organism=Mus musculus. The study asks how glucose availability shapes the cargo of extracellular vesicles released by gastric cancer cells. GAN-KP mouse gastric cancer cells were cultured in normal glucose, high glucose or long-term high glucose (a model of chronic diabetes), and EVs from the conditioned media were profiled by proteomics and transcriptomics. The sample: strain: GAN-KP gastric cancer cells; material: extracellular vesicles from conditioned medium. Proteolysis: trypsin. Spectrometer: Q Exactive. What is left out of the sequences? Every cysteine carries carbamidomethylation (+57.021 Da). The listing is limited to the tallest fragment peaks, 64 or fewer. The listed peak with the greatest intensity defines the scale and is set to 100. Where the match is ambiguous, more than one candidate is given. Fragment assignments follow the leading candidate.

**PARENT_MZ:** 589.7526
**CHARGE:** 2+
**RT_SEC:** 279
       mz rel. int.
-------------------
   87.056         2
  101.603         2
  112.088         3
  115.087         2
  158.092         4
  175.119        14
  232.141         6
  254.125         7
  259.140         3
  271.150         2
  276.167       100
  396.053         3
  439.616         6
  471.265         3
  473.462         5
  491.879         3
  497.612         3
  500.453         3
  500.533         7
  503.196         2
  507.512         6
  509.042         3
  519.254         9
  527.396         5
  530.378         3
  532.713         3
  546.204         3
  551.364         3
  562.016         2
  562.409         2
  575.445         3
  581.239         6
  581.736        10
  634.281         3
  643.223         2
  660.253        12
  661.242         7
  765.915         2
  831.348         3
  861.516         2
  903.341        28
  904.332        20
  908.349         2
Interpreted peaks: a1 (87.056) | R-NH3 immonium (112.088) | y1-NH3 (158.092) | y1 (175.119) | b2-NH3 (254.125) | y2-NH3 (259.140) | b2 (271.150) | y2 (276.167) | y4 (519.254) | precursor-NH3++ (581.239) | y5 (634.281) | b5-NH3 (643.223) | b5 (660.253) | b7 (903.341) | y7 (908.349)
Assignment: NRCNDQDTR - 0.99
PTMs: only the fixed ones
Chemical formula: C42H71N19O19S
Calculated monoisotopic mass: 1177.4894 Da
Precursor error: +1.0 ppm
Bond coverage: 5 of 8
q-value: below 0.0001
Protein match: Fibronectin (Fn1, P11276)
Location: 230-238
Organism: Mus musculus
Observed mass: 1177.491 Da